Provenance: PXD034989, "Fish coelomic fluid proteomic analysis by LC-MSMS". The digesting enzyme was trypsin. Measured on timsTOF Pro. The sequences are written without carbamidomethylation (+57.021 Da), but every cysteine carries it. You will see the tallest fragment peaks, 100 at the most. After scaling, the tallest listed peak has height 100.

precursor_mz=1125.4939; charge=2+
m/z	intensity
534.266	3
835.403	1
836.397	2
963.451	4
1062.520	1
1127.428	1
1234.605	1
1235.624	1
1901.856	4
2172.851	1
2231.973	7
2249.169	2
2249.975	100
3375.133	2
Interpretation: SSSSPYEDYATVQSDVGSWGK - strong
Modified residues: none
Monoisotopic mass: 2248.9760 Da
Intensity explained: 86%
Order taken from the database: P5-Y9, A10-T11, Q13-V16, G17-K21
Fragment matches: 534.266: y5; 963.451: y9; 1062.520: y10; 1234.605: y12; 1901.856: y17; 2249.975: parent